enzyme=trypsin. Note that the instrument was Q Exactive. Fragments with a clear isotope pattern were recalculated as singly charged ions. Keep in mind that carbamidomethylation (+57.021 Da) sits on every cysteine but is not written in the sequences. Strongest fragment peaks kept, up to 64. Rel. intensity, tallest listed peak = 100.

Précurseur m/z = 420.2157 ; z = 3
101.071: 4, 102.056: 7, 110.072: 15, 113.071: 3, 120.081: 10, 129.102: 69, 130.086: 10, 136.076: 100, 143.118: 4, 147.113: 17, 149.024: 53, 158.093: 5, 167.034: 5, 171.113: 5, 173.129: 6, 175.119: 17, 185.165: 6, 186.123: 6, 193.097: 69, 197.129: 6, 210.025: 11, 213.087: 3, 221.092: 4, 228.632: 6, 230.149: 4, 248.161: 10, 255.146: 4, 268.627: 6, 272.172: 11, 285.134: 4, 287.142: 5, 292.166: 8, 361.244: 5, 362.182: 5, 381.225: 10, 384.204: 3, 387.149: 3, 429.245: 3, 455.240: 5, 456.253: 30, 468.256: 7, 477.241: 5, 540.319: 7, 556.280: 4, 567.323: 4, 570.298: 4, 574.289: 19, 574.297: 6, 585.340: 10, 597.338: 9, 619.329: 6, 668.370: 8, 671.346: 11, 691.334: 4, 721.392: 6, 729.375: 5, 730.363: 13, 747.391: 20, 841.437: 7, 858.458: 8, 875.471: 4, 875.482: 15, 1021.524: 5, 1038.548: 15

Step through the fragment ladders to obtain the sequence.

The precursor appears at m/z 420.2157 with charge 3+; its neutral mass is 1257.625 Da.

y series, read from the C-terminus, starting from water plus a proton (19.018):
y1 147.113: +128.095 = K
y2 248.161: +101.048 = T
y3 361.244: +113.083 = L/I
y5 619.329: +258.085 = perhaps E + E
y6 747.391: +128.062 = Q
y7 875.482: +128.091 = K
y8 1038.548: +163.066 = Y
From the final y ion to the full peptide (MH+): 220.08 = tentatively G + Y, order unknown

So far the sequence reads {220.08}YKQ{258.085}LTK, with masses in place of the unread parts. L stands for leucine or isoleucine, which have the same mass.

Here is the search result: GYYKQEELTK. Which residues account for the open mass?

GY accounts for the 220.08 gap (calc. 220.085).
EE accounts for the 258.085 gap (calc. 258.085).
The peptide's calculated mass is 1257.624 Da.

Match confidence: very strong, 99%
Fragment annotation: 101.07 immonium Q, 102.06 immonium E, 129.10 y(1)-18, 130.09 y(1)-17, 136.08 immonium Y, 147.11 y(1), 193.10 a(2), 221.09 b(2), 230.15 y(2)-18, 248.16 y(2), 292.17 int. YK, 361.24 y(3), 387.15 int. QEE, 619.33 y(5), 729.38 y(6)-18, 730.36 y(6)-17, 747.39 y(6), 858.46 y(7)-17, 875.48 y(7), 1021.52 y(8)-17, 1038.55 y(8)